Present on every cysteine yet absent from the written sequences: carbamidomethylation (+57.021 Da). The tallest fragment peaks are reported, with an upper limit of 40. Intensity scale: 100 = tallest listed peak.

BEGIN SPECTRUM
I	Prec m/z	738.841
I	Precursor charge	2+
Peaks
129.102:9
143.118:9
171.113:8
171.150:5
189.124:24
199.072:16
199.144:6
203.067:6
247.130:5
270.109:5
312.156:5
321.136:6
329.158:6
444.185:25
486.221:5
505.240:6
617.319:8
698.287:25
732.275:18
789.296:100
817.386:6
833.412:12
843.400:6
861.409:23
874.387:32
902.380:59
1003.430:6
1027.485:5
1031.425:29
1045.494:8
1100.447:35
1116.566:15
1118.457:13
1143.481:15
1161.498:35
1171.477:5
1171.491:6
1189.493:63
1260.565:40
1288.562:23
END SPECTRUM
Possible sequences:
1. RGDDQCGIESAVVA (high, 99%)
Modified residues: only the fixed ones
Formula: C58H97N19O24S
Intensity explained: 73%
Backbone bonds with an ion: 9 of 13
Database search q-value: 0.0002
Protein's organism: Caenorhabditis elegans
Cleavage: one end was not made by the enzyme
Order taken from the database: R1-D3, Q5-C6, V13-A14
Assignments: 171.113 y2-H2O; 171.150 internal-VV-CO; 189.124 y2; 199.144 internal-VV; 329.158 b3; 444.185 b4; 732.275 b6; 789.296 b7; 874.387 a8; 902.380 b8; 1003.430 a9; 1031.425 b9; 1100.447 b10-H2O; 1118.457 b10; 1161.498 a11; 1171.477 b11-H2O; 1189.493 b11; 1260.565 a12; 1288.562 b12

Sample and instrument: Derived from Caenorhabditis elegans. Experimental condition: strain: syp-4::ha(ie29); gfp::cosa-1(meIs8); genotype: HA-tagged SYP-4, GFP-tagged COSA-1; material: meiotic nuclei from germline; time: young adult (48 hours after L1); medium: peptone-enriched nematode growth medium with E. coli OP50; treatment: bait: anti-HA antibody (SYP-4::HA); extract: anti-HA immunoprecipitation, in-gel digestion. Protease: chymotrypsin.